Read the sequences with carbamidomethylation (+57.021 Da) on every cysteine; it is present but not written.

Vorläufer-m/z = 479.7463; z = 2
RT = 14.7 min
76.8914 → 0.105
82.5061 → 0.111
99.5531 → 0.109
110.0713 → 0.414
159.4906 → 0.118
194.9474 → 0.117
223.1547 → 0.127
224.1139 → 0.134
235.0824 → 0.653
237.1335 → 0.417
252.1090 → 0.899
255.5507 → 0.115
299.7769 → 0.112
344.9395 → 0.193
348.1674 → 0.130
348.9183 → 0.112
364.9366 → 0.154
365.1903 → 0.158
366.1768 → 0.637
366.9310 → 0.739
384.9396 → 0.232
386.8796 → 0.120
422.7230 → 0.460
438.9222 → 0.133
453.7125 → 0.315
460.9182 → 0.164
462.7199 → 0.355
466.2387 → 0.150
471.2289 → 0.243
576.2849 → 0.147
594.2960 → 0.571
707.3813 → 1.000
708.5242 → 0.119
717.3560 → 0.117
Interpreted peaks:
mz,ion
466.2387,y(3) +QYR
594.2960,y(4) +Q
707.3813,y(5) +L
422.7230,y(6)^2 +H
252.1090,b(2) +NH
365.1903,b(3) +L
576.2849,y(4)-H2O
235.0824,b(2)-NH3
348.1674,b(3)-NH3
224.1139,a(2)
471.2289,prec-NH3^2
110.0713,immonium H
Candidates, best first:
1) NHLQQYR (high, 99%)
Mods: none; Error: -0.0 ppm; Intensity explained: 51%; Backbone bonds with an ion: 4 of 6; Order not shown by the fragments: Q5-R7

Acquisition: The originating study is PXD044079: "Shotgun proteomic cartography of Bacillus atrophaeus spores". Material from Bacillus atrophaeus ATCC 9372 was analysed. Sample details: strain: ATCC 9372; material: spores; extract: SDS-PAGE single band, trypsin digest. Digestion of the proteins employed trypsin. The data come from Q Exactive HF.